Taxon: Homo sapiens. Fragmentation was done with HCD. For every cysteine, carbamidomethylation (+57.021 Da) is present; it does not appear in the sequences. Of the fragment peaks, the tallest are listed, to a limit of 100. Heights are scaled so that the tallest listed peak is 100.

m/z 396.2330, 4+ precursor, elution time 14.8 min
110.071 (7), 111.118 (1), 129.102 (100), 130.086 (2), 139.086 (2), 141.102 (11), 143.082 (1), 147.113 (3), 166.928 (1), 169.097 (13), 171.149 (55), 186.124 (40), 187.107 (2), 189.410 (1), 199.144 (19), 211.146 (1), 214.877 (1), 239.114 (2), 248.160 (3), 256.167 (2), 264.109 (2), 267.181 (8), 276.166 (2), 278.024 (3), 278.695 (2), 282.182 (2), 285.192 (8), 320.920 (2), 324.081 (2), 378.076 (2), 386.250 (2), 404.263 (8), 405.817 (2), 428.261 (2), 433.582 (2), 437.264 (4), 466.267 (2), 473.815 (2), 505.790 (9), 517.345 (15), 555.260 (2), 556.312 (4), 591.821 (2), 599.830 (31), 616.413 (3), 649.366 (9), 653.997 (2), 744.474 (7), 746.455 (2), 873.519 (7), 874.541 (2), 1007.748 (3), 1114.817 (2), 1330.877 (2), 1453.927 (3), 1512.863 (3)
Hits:
1) GKVVSTHEQVLRTK	very high
Modifications: none | Elemental formula: C68H120N22O21 | Theoretical neutral mass: 1580.8998 Da | Intensity explained: 85% | Bond coverage: 12 of 13 | Organism: Homo sapiens | Stretches of unproven order: G1-K2
Fragment ions:
110.07,imm(H)
129.10,y1-H2O
130.09,y1-NH3
147.11,y1
169.10,b2-NH3
171.15,int(VV-CO)
186.12,b2
187.11,int(VS)
199.14,int(VV)
239.11,int(TH)
248.16,y2
267.18,b3-H2O
285.19,b3
386.25,y3-H2O
404.26,y3
428.26,y7-H2O++
437.26,y7++
466.27,y12+++
505.79,y8++
517.35,y4
556.31,y9++
599.83,y10++
616.41,y5
649.37,y11++
744.47,y6
873.52,y7